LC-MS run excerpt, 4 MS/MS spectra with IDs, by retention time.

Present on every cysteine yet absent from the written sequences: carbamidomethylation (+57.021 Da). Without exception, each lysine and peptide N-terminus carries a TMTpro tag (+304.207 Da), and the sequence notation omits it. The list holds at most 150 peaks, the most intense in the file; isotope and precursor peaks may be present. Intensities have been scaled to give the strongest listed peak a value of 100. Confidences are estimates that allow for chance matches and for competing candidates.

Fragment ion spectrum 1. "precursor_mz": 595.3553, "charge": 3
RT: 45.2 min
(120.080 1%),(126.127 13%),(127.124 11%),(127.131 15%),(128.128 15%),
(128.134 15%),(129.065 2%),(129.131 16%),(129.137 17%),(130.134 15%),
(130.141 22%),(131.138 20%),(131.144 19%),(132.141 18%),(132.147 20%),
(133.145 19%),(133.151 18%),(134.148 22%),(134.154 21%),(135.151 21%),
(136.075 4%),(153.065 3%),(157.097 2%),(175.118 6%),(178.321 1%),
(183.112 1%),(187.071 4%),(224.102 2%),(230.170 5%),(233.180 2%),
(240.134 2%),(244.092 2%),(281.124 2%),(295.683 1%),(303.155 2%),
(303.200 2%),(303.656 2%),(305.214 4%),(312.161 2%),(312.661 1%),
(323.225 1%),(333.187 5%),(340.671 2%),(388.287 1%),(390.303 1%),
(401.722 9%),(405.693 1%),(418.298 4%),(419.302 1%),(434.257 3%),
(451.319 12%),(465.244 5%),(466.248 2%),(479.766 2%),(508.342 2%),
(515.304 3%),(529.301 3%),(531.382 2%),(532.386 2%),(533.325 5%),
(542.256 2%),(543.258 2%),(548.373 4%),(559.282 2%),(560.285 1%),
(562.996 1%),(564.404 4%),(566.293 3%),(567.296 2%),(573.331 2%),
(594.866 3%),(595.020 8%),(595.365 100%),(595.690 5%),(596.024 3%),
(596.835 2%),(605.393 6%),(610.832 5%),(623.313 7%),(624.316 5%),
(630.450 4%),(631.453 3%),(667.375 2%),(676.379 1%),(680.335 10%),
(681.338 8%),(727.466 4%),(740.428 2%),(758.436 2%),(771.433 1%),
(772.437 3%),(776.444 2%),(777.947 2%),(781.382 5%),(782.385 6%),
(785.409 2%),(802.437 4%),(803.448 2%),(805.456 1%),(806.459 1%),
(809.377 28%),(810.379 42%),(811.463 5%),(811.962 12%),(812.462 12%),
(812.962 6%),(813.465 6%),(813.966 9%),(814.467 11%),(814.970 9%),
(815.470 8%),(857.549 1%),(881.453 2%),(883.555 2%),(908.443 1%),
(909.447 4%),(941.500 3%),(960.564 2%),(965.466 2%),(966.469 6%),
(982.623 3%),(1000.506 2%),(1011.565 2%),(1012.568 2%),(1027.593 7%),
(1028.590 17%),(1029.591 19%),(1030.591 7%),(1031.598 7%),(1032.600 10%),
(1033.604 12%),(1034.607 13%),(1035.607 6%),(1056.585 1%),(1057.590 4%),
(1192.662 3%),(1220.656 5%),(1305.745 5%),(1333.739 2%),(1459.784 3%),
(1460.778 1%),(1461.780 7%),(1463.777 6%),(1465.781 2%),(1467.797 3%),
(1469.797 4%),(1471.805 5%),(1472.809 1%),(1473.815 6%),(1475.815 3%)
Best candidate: ERPDVGVYIK
Confidence: 99%
Modified residues: only the fixed ones
Calculated monoisotopic mass: 1783.0489 Da
Bond coverage: 8 of 9
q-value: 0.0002
Protein: Kinesin-like protein KIF3A (KIF3A, Q9Y496)
Species: Homo sapiens
Precursor neutral mass: 1783.044 Da
Order taken from the database: P3-D4
Ion assignments: reporter (126.127), reporter (127.124), reporter (127.131), reporter (128.128), reporter (128.134), reporter (129.131), reporter (129.137), reporter (130.134), reporter (130.141), reporter (131.138), reporter (131.144), reporter (132.141), reporter (132.147), reporter (133.145), reporter (133.151), reporter (134.148), reporter (134.154), reporter (135.151), imm. Y (136.075), b2^2+ (295.683), whole tag (305.214), b4^2+ (401.722), b1 (434.257), y1 (451.319), b6^2+ (479.766), b7^2+ (529.301), y2 (564.404), b2-NH3 (573.331), b8^2+ (610.832), b9^2+ (667.375), y3 (727.466), b4-NH3 (785.409), b4 (802.437), y5 (883.555), b6-NH3 (941.500), y6 (982.623), b7 (1057.590), a8 (1192.662), b8 (1220.656), a9 (1305.745), b9 (1333.739)

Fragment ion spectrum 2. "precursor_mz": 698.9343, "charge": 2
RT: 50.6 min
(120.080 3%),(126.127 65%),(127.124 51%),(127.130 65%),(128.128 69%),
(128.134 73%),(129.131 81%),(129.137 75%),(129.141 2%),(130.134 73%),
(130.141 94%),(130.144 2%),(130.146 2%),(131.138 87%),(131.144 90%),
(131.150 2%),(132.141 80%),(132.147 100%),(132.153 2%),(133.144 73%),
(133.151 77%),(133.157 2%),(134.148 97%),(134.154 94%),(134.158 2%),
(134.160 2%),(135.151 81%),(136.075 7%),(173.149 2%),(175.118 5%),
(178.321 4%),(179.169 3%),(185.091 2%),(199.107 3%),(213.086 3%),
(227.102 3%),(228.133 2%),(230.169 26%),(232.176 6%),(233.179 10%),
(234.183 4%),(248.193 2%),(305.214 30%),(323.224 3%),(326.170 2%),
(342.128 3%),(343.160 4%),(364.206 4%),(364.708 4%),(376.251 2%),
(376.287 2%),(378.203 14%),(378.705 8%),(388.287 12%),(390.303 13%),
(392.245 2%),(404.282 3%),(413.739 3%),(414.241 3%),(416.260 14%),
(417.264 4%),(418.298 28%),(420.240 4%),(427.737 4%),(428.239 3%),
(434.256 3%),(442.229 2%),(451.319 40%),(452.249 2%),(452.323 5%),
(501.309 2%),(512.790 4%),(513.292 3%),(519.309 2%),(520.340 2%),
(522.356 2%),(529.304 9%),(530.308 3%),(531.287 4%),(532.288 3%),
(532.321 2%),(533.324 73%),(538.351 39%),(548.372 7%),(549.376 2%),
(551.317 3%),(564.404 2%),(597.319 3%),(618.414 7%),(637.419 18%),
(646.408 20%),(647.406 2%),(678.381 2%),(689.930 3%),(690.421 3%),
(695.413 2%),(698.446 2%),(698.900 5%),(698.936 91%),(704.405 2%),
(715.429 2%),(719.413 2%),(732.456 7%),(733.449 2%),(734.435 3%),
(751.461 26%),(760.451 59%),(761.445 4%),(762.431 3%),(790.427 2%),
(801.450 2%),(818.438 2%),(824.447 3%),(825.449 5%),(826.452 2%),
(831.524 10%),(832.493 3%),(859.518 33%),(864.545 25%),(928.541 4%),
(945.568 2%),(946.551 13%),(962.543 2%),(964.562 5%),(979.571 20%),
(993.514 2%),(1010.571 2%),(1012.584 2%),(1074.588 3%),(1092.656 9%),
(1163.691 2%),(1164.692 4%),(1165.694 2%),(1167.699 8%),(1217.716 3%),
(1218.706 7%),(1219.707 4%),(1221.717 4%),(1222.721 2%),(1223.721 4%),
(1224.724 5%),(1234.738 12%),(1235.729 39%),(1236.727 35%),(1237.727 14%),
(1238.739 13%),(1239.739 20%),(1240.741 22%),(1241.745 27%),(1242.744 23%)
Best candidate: LDINVSK
Confidence: 99%
Modified residues: only the fixed ones
Calculated monoisotopic mass: 1395.8583 Da
Bond coverage: 6 of 6
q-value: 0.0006
Protein: DNA primase small subunit (PRIM1, P49642)
Species: Homo sapiens
Precursor neutral mass: 1395.854 Da
Order taken from the database: none
Ion assignments: reporter (126.127), reporter (127.124), reporter (127.130), reporter (128.128), reporter (128.134), reporter (129.131), reporter (129.137), reporter (129.141), reporter (130.134), reporter (130.141), reporter (130.144), reporter (130.146), reporter (131.138), reporter (131.144), reporter (131.150), reporter (132.141), reporter (132.147), reporter (132.153), reporter (133.144), reporter (133.151), reporter (133.157), reporter (134.148), reporter (134.154), reporter (134.158), reporter (134.160), reporter (135.151), internal IN (228.133), whole tag (305.214), internal DIN (343.160), a1 (390.303), b1 (418.298), internal DINV (442.229), y1 (451.319), y1 13C (452.323), y2-H2O (520.340), b2 (533.324), y2 (538.351), a3 (618.414), y3 (637.419), b3 (646.408), b3 13C (647.406), parent-H2O^2+ (689.930), parent-NH3^2+ (690.421), parent^2+ (698.936), a4 (732.456), y4-H2O (733.449), y4-NH3 (734.435), y4 (751.461), b4 (760.451), a5 (831.524), b5 (859.518), y5 (864.545), b6-H2O (928.541), b6 (946.551), y6-NH3 (962.543), y6 (979.571)

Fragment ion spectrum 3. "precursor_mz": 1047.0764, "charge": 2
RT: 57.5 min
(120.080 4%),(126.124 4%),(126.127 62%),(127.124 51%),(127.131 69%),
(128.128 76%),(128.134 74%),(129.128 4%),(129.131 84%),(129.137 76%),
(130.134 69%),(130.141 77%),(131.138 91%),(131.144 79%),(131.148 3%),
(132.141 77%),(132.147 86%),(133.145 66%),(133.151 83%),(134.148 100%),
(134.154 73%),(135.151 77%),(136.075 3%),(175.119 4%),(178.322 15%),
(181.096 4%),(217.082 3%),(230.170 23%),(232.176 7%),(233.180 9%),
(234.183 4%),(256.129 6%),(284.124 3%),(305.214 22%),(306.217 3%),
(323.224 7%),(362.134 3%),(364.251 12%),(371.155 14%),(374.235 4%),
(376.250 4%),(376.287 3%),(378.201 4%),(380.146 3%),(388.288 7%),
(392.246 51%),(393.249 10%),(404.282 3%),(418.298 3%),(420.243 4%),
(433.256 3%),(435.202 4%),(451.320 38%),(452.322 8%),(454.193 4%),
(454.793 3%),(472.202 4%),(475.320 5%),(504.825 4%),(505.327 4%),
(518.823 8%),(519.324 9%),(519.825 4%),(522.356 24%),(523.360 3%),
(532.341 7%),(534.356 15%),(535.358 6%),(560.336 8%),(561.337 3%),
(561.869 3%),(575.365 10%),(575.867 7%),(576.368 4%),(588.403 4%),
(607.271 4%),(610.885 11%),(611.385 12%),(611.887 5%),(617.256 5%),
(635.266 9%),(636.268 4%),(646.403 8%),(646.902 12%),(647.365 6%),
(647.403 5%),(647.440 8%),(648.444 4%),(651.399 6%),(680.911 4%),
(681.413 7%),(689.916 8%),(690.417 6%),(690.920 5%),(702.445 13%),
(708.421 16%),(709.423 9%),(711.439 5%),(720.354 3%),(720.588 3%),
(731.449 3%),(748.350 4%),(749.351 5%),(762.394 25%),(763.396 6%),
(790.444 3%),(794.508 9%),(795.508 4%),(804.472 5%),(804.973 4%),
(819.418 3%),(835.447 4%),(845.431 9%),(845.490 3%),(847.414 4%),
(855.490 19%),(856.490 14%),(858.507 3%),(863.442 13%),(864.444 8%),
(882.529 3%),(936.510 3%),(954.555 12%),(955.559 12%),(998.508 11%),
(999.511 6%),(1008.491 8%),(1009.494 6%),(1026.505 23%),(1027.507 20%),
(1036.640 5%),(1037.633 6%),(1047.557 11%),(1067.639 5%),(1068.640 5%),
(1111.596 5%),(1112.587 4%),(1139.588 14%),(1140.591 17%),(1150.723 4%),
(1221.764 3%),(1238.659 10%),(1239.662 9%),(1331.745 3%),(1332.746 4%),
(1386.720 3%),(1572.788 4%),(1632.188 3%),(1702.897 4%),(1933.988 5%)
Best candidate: SPASDTYIVFGEAK
Confidence: 99%
Modified residues: only the fixed ones
Calculated monoisotopic mass: 2092.1338 Da
Bond coverage: 12 of 13
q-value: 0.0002
Protein: Nascent polypeptide-associated complex subunit alpha (NACA, Q13765)
Species: Homo sapiens
Precursor neutral mass: 2092.138 Da
Order taken from the database: P2-A3
Ion assignments: imm. F (120.080), reporter (126.124), reporter (126.127), reporter (127.124), reporter (127.131), reporter (128.128), reporter (128.134), reporter (129.128), reporter (129.131), reporter (129.137), reporter (130.134), reporter (130.141), reporter (131.138), reporter (131.144), reporter (131.148), reporter (132.141), reporter (132.147), reporter (133.145), reporter (133.151), reporter (134.148), reporter (134.154), reporter (135.151), imm. Y (136.075), internal PAS (256.129), whole tag (305.214), whole tag 13C (306.217), internal DTY-H2O (362.134), a1 (364.251), internal PASD (371.155), internal TYI (378.201), internal DTY (380.146), b1 (392.246), b1 13C (393.249), y1 (451.320), y1 13C (452.322), internal PASDT (472.202), y2-NH3 (505.327), y2 (522.356), y2 13C (523.360), a3 (532.341), b3 (560.336), b3 13C (561.337), internal PASDTY (635.266), internal PASDTY 13C (636.268), b4 (647.365), y3 (651.399), y4 (708.421), y4 13C (709.423), b5 (762.394), b5 13C (763.396), a6 (835.447), b6-H2O (845.431), y5 (855.490), y5 13C (856.490), b6 (863.442), b6 13C (864.444), y6 (954.555), y6 13C (955.559), a7 (998.508), a7 13C (999.511), b7-H2O (1008.491), b7-H2O 13C (1009.494), b7 (1026.505), b7 13C (1027.507), y7 (1067.639), y7 13C (1068.640), a8 (1111.596), b8 (1139.588), b8 13C (1140.591), b9 (1238.659), b9 13C (1239.662), y9 (1331.745), y9 13C (1332.746)

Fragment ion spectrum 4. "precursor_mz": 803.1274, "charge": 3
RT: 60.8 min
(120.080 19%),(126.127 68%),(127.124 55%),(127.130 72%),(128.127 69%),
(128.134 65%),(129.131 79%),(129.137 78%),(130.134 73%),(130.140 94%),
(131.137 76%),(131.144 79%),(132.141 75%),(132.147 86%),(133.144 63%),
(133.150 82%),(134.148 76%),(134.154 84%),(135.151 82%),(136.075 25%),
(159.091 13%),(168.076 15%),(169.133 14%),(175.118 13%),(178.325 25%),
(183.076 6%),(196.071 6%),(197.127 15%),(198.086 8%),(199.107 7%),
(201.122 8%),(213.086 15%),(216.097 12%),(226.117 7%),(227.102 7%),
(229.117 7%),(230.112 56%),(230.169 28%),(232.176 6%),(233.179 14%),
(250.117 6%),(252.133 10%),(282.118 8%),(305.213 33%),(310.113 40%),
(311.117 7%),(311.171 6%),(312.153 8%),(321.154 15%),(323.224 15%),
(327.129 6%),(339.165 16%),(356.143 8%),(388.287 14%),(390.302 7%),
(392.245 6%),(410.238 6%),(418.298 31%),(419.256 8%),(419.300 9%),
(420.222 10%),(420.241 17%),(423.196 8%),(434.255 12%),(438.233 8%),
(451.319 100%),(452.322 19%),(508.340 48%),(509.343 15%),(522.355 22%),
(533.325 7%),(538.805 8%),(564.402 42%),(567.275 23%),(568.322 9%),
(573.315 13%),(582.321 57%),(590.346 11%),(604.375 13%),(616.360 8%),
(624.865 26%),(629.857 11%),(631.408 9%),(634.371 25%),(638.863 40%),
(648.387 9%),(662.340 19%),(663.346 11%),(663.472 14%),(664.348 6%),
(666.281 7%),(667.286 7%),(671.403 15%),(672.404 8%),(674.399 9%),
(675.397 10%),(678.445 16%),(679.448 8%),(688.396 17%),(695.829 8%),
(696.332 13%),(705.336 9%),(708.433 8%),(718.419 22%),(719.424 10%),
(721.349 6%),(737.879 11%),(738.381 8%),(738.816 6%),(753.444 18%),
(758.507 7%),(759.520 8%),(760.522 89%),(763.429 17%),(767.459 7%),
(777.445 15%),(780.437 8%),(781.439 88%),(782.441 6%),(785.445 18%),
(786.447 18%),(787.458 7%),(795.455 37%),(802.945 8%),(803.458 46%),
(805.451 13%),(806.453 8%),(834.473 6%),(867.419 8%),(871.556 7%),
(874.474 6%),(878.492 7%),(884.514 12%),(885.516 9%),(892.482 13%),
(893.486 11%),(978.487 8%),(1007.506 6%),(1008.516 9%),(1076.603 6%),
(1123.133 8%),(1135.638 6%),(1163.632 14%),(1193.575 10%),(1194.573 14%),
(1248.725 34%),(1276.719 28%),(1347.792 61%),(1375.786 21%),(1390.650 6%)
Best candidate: DITFPPGSVEATQPVLK
Confidence: 99%
Modified residues: only the fixed ones
Calculated monoisotopic mass: 2406.3656 Da
Bond coverage: 9 of 16
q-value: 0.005
Protein: AT-rich interactive domain-containing protein 1A (ARID1A, O14497)
Species: Homo sapiens
Precursor neutral mass: 2406.360 Da
Order taken from the database: P6-Q13
Ion assignments: imm. F (120.080), reporter (126.127), reporter (127.124), reporter (127.130), reporter (128.127), reporter (128.134), reporter (129.131), reporter (129.137), reporter (130.134), reporter (130.140), reporter (131.137), reporter (131.144), reporter (132.141), reporter (132.147), reporter (133.144), reporter (133.150), reporter (134.148), reporter (134.154), reporter (135.151), internal PPG (252.133), whole tag (305.213), internal PPGS (339.165), a1 (392.245), b1 (420.241), internal PPGSV (438.233), y1 (451.319), y1 13C (452.322), b2 (533.325), y2 (564.402), internal PPGSVE (567.275), b3-H2O (616.360), b3 (634.371), y3 (663.472), a4 (753.444), y4 (760.522), b4-H2O (763.429), b4 (781.439), b4 13C (782.441), y13-NH3^2+ (805.451), y5-NH3 (871.556), b5 (878.492)

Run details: The sample was taken from Homo sapiens. The study tests whether the multi-kinase inhibitor Regorafenib acts through DHODH inhibition in neuroblastoma. Proteomes of SK-N-BE(2)C cells treated with Regorafenib or DMSO were compared with DHODH shRNA knockdown and LacZ control cells, three biological replicates each. All samples were multiplexed in one TMTpro 18-plex set and fractionated. The sample: strain: SK-N-BE(2)C; material: cells; medium: DMEM with 10% fetal bovine serum; mixed conditions: Regorafenib vs DMSO vehicle, DHODH shRNA knockdown vs LacZ control; fraction: fraction 7. Digestion: trypsin. Measured on Orbitrap Fusion Lumos (HCD).